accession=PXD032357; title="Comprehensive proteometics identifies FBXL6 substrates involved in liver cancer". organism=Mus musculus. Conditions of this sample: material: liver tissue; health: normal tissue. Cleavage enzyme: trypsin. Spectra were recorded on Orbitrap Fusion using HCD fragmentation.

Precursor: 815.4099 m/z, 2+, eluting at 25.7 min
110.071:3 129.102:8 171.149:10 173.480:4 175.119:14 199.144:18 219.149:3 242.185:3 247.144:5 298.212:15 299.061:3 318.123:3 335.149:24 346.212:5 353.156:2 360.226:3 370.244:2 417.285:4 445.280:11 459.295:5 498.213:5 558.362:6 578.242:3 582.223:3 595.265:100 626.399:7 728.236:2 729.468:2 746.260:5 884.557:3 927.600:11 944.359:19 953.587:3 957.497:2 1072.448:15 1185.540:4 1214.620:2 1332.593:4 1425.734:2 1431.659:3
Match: VVVFIKPTC[Trioxidation]PYC[Carbamidomethyl]R
Chance of being right: 0.90
Close rivals: none in contention
Modified residues: trioxidation on C9 and carbamidomethylation on C12
Calculated monoisotopic mass: 1628.8055 Da
Share of listed intensity explained: 84%
Bond coverage: 10 of 12
Fragment matches: 171.149 a2, 175.119 y1, 199.144 b2, 219.149 int VF-CO, 242.185 int IK, 247.144 int VF, 298.212 b3, 318.123 y2-NH3, 335.149 y2, 346.212 int VVF, 360.226 int VFI, 417.285 a4, 445.280 b4, 459.295 int VVFI, 498.213 y3, 558.362 b5, 578.242 y4-NH3, 595.265 y4, 746.260 y5, 884.557 b8, 944.359 y7, 1072.448 y8, 1185.540 y9, 1332.593 y10, 1431.659 y11